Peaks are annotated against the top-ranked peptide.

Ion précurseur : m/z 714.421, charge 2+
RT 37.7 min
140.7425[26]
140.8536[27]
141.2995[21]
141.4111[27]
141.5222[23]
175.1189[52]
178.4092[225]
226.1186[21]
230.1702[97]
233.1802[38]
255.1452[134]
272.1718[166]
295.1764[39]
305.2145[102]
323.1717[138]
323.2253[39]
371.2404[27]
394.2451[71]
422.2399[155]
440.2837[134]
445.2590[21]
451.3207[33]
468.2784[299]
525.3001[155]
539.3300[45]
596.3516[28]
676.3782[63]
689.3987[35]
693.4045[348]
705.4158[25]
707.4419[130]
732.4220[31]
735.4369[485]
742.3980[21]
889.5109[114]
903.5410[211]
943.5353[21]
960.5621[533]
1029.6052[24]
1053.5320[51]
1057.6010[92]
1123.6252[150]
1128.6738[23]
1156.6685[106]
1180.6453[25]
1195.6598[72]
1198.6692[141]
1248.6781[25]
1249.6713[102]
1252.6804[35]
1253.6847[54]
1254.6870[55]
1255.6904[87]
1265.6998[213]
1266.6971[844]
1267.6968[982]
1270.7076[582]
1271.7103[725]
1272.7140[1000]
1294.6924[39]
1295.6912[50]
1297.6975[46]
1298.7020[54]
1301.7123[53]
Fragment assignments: y1 +R (175.1189), y2 +P (272.1718), y3 +V (371.2404), y5 +PA (539.3300), y6 +G (596.3516), y7 +P (693.4045), y9 +PL (903.5410), y10 +G (960.5621), b1 +(tmtpro)-Y (468.2784), b2 +G (525.3001), b4 +PL (735.4369), b6 +PG (889.5109), b8 +PA (1057.6010), b9 +V (1156.6685), y2-NH3 (255.1452), y7-NH3 (676.3782), y10-NH3 (943.5353), a1 (440.2837), a4 (707.4419), a8 (1029.6052), a9 (1128.6738), parent-H2O²⁺ (705.4158), internal GPA (226.1186), internal PGPA (323.1717), internal PGPAV (422.2399), intact tag (305.2145)
Ranking: {"(tmtpro)-YGPLPGPAVPR": 0.99}
Calculated mass: 1426.8257 Da
Share of listed intensity explained: 37%
Cleavages seen: 8 of 10
Measured neutral mass: 1426.827 Da

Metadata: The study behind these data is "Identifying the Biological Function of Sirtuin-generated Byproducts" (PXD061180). The sample originates from Homo sapiens. Sample details: strain: HCT116; material: cell lysate; extract: soluble fraction after 48-58 °C heat gradient; multiplexed treatments: water control, O-acetyl-ADP-ribose, ADP-ribose, nicotinamide, NAD, AMP (1 mM each). Digestion enzyme: trypsin. Acquisition details: instrument Orbitrap Fusion Lumos, fragmentation HCD.